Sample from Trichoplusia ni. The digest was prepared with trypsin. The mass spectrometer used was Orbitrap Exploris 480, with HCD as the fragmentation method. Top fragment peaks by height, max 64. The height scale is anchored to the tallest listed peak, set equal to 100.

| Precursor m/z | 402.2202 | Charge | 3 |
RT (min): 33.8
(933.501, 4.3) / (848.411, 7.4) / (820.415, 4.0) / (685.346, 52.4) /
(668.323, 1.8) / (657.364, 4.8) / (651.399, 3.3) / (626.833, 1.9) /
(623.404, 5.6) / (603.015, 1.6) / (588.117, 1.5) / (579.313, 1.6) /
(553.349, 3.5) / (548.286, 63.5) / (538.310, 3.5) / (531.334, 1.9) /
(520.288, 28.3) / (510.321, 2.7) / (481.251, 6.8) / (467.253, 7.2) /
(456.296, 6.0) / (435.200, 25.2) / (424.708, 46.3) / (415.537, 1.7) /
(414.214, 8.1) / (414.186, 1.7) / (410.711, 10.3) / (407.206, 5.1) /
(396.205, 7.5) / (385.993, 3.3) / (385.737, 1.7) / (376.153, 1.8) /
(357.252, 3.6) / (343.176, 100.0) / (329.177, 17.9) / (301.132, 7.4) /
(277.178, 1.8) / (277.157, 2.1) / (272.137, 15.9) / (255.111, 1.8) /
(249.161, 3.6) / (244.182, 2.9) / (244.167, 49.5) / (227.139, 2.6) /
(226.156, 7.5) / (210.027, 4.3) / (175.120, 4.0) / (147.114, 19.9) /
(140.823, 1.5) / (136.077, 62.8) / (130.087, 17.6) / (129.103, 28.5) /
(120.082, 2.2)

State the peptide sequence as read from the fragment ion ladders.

The precursor appears at m/z 402.2202 with charge 3+; its neutral mass is 1203.639 Da.

With water plus a proton (19.018) as the starting point, the y ladder from the C-terminus reads:
y1 147.114: +128.096 = K
y2 244.167: +97.053 = P
y3 357.252: +113.085 = L/I
Step from the final y ion to the whole peptide (MH+): 847.39 = residues left unassigned

b series from the N-terminal end, starting value H+ (1.007):
b2 272.137: +271.130 = a gap consistent with D + R
b3 435.200: +163.063 = Y
b4 548.286: +113.086 = L/I
b5 685.346: +137.060 = H
b6 848.411: +163.065 = Y
How far from the last b ion to MH+ minus water? 338.22 = residues left unassigned

Partial sequence: {271.130}YLHYLPK. Each L may be isoleucine.

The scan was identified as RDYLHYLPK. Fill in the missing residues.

RD weighs 271.128, for the gap of 271.130.
Total: 1203.640 Da calculated, 1203.639 Da from the precursor.

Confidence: secure
Labelled peaks:
ion	m/z
y1-H2O	129.103
y1-NH3	130.087
imm. Y	136.077
y1	147.114
y2-H2O	226.156
y2-NH3	227.139
y2	244.167
internal-YL-CO	249.161
b2-NH3	255.111
b2	272.137
internal-YL	277.157
internal-HY	301.132
b5 2+	343.176
y3	357.252
y6 2+	385.737
a3	407.206
internal-YLH	414.214
b6 2+	424.708
b3	435.200
b7 2+	481.251
a4	520.288
b4	548.286
b5-NH3	668.323
b5	685.346
a6	820.415
b6	848.411